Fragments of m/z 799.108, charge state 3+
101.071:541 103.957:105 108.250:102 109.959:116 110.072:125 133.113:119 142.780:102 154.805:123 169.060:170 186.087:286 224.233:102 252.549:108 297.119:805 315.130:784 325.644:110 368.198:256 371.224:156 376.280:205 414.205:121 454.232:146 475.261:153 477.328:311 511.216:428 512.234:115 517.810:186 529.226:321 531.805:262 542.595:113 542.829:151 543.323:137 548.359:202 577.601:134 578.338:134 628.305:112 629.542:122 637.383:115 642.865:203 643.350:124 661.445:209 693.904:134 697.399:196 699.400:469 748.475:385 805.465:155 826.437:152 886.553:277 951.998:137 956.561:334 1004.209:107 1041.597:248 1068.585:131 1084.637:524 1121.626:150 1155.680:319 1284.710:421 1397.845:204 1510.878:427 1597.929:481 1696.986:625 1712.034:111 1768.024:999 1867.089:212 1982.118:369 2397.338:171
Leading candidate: EGQVDVASVLLEAGAAHSLATK[TMT6plex] - firm, 99%
Modifications: a TMT 6/10/11-plex tag on K22 | Formula: C101[13C]4H176N27[15N]O35 | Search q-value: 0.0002 | Organism: Mus musculus | Measured neutral mass: 2394.302 Da
Assignments: y16 1768.02; b3-H2O 297.12; b3 315.13; y15 1696.99; Imm-Q 101.07; y9 1084.64; y12++ 699.40; b5-H2O 511.22; y13 1510.88; y11 1284.71; y5 748.48; y18 1982.12; y7 956.56; b5 529.23; y10 1155.68; y2 477.33; internal-GQ 186.09; y17 1867.09; y4 661.45; y1 376.28; y11++ 642.87; y3 548.36; b2-H2O 169.06; y14++ 805.47; y9++ 542.83; y10++ 578.34; Imm-H 110.07; b4 414.21; b6 628.31

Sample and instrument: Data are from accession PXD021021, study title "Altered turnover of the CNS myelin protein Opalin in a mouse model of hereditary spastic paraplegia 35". Sample species: Mus musculus. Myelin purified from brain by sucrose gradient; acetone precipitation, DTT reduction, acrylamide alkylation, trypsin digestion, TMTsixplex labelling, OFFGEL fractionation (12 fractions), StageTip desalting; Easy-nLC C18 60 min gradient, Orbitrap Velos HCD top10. Protease used: trypsin. For these measurements the instrument was LTQ Orbitrap Velos. Where isotope peaks gave a fragment's charge, it was converted to its singly charged m/z.